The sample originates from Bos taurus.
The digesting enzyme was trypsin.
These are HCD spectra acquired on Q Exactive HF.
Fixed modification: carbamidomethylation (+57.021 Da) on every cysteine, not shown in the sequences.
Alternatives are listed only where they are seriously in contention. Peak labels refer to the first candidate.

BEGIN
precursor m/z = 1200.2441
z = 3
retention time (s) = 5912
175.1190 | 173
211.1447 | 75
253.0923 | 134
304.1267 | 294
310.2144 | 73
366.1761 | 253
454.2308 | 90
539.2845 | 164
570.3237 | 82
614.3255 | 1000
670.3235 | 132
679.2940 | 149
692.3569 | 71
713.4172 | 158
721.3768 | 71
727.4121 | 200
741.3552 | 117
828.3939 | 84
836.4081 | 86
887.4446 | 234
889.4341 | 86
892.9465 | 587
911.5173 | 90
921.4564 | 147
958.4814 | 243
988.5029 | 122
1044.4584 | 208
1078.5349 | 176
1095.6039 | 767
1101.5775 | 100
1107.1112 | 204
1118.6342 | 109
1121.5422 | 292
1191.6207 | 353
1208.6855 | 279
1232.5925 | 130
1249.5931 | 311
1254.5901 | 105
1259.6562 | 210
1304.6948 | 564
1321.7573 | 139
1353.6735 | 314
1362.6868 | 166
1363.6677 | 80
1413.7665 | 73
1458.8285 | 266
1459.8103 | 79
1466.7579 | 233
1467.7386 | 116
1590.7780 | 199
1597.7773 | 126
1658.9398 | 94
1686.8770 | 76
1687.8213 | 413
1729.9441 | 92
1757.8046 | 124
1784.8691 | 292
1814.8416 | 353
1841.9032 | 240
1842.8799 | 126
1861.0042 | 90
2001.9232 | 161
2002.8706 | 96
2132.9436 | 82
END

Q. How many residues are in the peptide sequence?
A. 31 residues.

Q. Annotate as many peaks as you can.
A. y1 (175.1190), y5 (614.3255), y6 (727.4121), y7 (887.4446), y8 (958.4814), y9 (1121.5422), y10 (1249.5931), y11 (1362.6868), y13 (1590.7780), y14 (1687.8213), y15 (1784.8691), y15(2+) (892.9465), y16 (1841.9032), y16(2+) (921.4564), y17 (2001.9232), y18 (2132.9436), b2 (253.0923), b3 (366.1761), b9 (1044.4584), b11 (1254.5901), b12 (1353.6735), b13 (1466.7579), b14 (1597.7773), b15 (1757.8046), b16 (1814.8416), y10-NH3 (1232.5925), int. LP (211.1447), int. PLV (310.2144), int. PPPEEE (679.2940)

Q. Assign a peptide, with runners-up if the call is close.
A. DHLPPPEEEPLVLMCGPPPMIQYACLPNLDR (prob. 0.99)
Probable second peptide in the scan: ADPAALMASLHLLPSPTPNLEIK (2+), giving b6 (539.2845), b7 (670.3235), y6 (713.4172), b8 (741.3552), b9 (828.3939), y8 (911.5173), b11 (1078.5349), y10 (1095.6039), b12 (1191.6207), y11 (1208.6855), b13 (1304.6948), y13 (1458.8285), y15 (1658.9398), b17 (1686.8770)